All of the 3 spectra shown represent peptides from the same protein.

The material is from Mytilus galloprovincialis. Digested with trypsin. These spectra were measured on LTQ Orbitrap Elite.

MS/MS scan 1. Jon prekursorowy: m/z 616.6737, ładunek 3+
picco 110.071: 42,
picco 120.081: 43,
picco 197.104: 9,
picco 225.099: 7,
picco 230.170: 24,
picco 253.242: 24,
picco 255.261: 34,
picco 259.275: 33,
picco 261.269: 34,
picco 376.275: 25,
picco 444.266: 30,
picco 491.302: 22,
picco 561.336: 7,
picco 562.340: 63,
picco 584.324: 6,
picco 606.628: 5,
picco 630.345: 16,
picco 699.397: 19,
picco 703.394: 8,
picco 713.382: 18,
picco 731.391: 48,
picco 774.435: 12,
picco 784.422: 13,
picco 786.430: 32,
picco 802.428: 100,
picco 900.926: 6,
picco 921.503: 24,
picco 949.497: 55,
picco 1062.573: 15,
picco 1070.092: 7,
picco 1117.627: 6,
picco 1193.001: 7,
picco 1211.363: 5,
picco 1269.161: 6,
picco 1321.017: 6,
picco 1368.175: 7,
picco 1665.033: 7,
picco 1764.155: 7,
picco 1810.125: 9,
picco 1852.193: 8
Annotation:
H immonium: 110.071
F immonium: 120.081
int. SH-CO: 197.104
int. SH: 225.099
cleaved tag: 230.170
y1: 376.275
b2: 444.266
y2: 491.302
y3: 562.340
b3: 630.345
y4: 699.397
a4: 703.394
b4-H2O: 713.382
b4: 731.391
a5: 774.435
b5-H2O: 784.422
y5: 786.430
b5: 802.428
a6: 921.503
b6: 949.497
b7: 1062.573
y8: 1117.627
Putative IDs:
#1 [+229.1629]-VDWTAFISHADK[+229.1629], very strong, 99%

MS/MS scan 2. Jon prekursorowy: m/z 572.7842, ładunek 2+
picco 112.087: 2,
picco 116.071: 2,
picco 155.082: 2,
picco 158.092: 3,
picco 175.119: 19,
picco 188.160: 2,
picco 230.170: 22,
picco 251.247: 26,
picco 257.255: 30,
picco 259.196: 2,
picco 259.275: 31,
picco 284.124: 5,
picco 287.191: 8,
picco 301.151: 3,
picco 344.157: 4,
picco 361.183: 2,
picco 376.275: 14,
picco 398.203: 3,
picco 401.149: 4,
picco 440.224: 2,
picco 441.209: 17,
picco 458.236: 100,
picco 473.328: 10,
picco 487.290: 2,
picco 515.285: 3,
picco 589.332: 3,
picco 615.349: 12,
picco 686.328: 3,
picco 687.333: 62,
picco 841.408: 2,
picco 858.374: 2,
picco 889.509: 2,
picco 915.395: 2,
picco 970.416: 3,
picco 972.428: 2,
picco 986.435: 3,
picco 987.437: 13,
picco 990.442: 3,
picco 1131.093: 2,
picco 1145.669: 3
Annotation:
R-NH3 immonium: 112.087
int. PG: 155.082
y1-NH3: 158.092
y1: 175.119
cleaved tag: 230.170
a1: 259.196
int. PGE: 284.124
b1: 287.191
y3-NH3: 344.157
y3: 361.183
int. PMGD: 401.149
y4-H2O: 440.224
y4-NH3: 441.209
y4: 458.236
a3: 487.290
b3: 515.285
b5: 687.333
b7: 841.408
y8: 858.374
Putative IDs:
#1 [+229.1629]-GPMGDPGER, very strong, 99%

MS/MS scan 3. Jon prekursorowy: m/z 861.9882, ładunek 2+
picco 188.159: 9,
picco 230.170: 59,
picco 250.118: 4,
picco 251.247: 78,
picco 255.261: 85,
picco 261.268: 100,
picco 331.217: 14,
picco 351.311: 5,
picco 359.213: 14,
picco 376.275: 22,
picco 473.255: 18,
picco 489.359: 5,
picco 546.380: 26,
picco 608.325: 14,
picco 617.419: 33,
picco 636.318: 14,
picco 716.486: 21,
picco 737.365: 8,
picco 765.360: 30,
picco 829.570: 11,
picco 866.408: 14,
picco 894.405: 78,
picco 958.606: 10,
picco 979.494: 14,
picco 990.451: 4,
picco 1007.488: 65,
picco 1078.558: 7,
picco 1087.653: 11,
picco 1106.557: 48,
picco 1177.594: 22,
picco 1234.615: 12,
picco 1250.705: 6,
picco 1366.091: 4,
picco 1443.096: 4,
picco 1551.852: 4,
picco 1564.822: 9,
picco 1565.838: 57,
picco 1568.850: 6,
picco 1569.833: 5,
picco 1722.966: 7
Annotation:
cleaved tag: 230.170
a1: 331.217
b1: 359.213
y1: 376.275
b2: 473.255
y2: 489.359
y3: 546.380
a3: 608.325
y4: 617.419
b3: 636.318
y5: 716.486
a4: 737.365
b4: 765.360
y6: 829.570
a5: 866.408
b5: 894.405
y7: 958.606
a6: 979.494
b6: 1007.488
a7: 1078.558
y8: 1087.653
b7: 1106.557
b8: 1177.594
b9: 1234.615
precursor: 1722.966
Putative IDs:
#1 [+229.1629]-ENYEELVAGLK[+229.1629], very strong, 99%

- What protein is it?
  Collagen, type IX, alpha (MGAL_10B012587, A0A8B6GDL1).

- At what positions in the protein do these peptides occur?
  GPMGDPGER (657-665), VDWTAFISHADK (741-752), ENYEELVAGLK (842-852).

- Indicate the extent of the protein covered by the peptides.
  Coverage = 32/1000 residues = 3%.